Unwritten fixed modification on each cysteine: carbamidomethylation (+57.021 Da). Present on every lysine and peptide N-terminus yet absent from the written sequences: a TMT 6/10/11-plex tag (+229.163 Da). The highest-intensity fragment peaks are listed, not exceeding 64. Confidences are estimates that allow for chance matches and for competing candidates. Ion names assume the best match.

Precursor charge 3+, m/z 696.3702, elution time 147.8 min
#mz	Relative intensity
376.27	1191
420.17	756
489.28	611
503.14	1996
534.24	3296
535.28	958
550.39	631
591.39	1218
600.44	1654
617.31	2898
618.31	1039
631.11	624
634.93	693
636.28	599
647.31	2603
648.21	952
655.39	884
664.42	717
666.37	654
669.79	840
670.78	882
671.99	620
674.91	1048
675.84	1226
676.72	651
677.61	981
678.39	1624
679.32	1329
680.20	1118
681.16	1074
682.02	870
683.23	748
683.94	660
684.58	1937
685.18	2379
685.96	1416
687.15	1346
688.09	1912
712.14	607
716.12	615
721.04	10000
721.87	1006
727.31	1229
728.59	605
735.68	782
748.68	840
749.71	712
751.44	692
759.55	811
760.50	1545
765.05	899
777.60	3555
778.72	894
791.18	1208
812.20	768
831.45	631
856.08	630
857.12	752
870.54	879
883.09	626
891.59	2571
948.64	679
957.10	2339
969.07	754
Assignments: b12^2 721.04 | b13^2 777.60 | y4 534.24 | b4 617.31 | y5 647.31 | b15^2 891.59 | b16^2 957.10 | y6 760.50 | b4+i 618.31 | y4+i 535.28 | y5+i 648.21 | b7 or y7-H2O 870.54 | y3 420.17 | b11^2 664.42
Peptide call: MNAAPGVDLTQLLNNMR (high, 90%)
PTMs: only the fixed ones
Theoretical neutral mass: 2086.0866 Da
Mass error: +1.0 ppm
Matched intensity: 41%
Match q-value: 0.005
Protein match: Keratin, type I cytoskeletal 10 (KRT10, P13645)
Position in protein: 306-322
Organism: Homo sapiens
Peptide ends: one end was not made by the enzyme
Residues the ladder does not order: M1-A4, P5-Q11

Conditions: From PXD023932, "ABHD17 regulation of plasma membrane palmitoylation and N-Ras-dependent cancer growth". The sample was sourced from Homo sapiens. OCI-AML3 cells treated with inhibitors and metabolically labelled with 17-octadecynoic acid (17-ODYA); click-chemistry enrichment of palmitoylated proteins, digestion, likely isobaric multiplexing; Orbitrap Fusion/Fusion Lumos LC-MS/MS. Sample details: strain: OCI-AML3; material: cells. Enzyme used for proteolysis: trypsin. Ions fragmented via CID. MS2 resolution: low (0.5 m/z tolerance).